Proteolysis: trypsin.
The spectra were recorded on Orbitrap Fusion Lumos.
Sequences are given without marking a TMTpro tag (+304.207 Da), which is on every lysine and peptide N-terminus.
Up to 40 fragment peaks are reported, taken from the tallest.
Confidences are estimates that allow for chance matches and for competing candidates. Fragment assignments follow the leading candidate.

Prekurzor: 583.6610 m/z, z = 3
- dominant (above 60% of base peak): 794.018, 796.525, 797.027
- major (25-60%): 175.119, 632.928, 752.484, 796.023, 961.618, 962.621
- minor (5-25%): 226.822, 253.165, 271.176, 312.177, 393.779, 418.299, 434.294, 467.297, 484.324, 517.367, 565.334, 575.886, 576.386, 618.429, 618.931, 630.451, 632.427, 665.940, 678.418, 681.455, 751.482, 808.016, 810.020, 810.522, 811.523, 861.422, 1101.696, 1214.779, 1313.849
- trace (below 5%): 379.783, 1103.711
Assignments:
175.119,y1
312.177,y2
418.299,b1
565.334,b2
678.418,b3
861.422,y7
First choice: LM(ox)LPISLSFDHR - 0.90
Formula: C73[13C]7H130N18[15N]2O21S; Bonds covered: 6 of 11; Neutral mass: 1747.961 Da; Order not shown by the fragments: P4-I5, S6-D10
Likely co-fragmented peptide: IVIRPLPGLPVIR/3 at m/z 583.06, with y4 484.324, b2 517.367, b3 630.451, y7 751.482, y9 961.618